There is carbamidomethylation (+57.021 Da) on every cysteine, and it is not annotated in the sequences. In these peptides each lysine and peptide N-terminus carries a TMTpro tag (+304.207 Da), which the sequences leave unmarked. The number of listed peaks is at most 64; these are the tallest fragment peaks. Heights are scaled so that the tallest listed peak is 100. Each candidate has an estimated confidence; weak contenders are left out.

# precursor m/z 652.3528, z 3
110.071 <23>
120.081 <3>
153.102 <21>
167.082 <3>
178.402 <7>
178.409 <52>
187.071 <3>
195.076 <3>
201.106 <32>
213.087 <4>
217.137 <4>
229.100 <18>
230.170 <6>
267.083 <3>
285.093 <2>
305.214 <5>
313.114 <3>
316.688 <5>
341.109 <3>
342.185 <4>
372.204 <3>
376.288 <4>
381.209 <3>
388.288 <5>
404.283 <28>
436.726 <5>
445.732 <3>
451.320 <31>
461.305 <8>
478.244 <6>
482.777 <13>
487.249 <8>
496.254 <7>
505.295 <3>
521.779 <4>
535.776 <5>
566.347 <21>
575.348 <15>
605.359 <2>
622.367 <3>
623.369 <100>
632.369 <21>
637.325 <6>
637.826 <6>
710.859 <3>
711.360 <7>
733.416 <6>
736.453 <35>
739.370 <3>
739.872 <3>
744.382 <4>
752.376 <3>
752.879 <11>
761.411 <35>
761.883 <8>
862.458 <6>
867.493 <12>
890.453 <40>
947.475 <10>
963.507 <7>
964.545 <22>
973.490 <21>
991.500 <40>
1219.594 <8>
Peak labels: int. GE 187.071 | int. PM-CO 201.106 | int. PM 229.100 | intact tag 305.214 | int. PMI 342.185 | a1 376.288 | b1 404.283 | y1 451.320 | b2 461.305 | y6 2+ 482.777 | y2 566.347 | b3 575.348 | y3-H2O 605.359 | y3 623.369 | b4 632.369 | a5 733.416 | y4 736.453 | b5-NH3 744.382 | b5 761.411 | a6 862.458 | y5 867.493 | b6 890.453 | a7 963.507 | y6 964.545 | b7-H2O 973.490 | b7 991.500 | b9 1219.594
Leading candidate: VGNGEETPMIGDK (high)
Chemical formula: C71[13C]14H141N17[15N]4O28S | Theoretical neutral mass: 1954.0327 Da | Bonds covered: 12 of 12 | Protein: Peptidyl-prolyl cis-trans isomerase FKBP5 (FKBP5, Q13451) | Protein positions: 40-52 | Organism: Homo sapiens | Observed mass: 1954.037 Da | Stretches of unproven order: none

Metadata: Material from Homo sapiens was analysed. Enzymatic digestion was performed using trypsin. Note that the data were acquired on Orbitrap Fusion Lumos with HCD fragmentation.